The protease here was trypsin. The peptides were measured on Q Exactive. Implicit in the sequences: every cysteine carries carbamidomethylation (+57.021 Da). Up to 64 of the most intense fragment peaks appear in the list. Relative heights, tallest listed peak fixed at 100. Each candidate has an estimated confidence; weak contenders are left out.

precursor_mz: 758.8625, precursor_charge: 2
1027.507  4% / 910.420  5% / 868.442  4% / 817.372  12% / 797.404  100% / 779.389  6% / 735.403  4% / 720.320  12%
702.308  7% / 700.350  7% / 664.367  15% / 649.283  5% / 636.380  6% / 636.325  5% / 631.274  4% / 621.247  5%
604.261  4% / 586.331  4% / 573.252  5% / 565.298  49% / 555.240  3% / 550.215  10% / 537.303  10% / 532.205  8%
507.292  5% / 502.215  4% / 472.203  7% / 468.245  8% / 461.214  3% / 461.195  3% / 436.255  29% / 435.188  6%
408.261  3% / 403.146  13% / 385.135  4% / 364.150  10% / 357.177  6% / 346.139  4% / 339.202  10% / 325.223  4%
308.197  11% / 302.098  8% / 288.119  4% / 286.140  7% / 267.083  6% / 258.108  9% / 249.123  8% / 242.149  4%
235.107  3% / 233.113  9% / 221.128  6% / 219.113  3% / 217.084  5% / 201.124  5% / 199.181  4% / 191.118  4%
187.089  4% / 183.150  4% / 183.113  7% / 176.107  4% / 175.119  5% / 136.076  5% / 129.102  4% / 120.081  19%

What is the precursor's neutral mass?
That works out to 1515.710 Da: (m/z − 1.00728) × 2.

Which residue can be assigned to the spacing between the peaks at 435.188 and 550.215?
The observed gap, 115.027, agrees with the residue mass of aspartate (D), 115.027.

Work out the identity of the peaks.
233.113 (y2+); 700.350 (y6+); 797.404 (y7+); 868.442 (y8+); 249.123 (b2+); 364.150 (b3+); 435.188 (b4+); 550.215 (b5+); 649.283 (b6+); 720.320 (b7+); 817.372 (b8+); 1027.507 (b10+); 472.203 (y4-H2O+); 779.389 (y7-H2O+); 346.139 (b3-H2O+); 532.205 (b5-H2O+); 631.274 (b6-H2O+); 702.308 (b7-H2O+); 221.128 (a2+); 217.084 (TD internal); 242.149 (LQ internal); 258.108 (QE internal); 286.140 (ADV internal); 288.119 (TDA internal); 302.098 (DAD internal); 308.197 (PPL internal); 339.202 (PLQ internal); 357.177 (QEV internal); 403.146 (TDAD internal); 436.255 (PPLQ internal); 468.245 (PLQE internal); 565.298 (PPLQE internal); 664.367 (PPLQEV internal); 120.081 (immonium F)

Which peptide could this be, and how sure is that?
FTDADVAPPLQEVD (very high, 99%)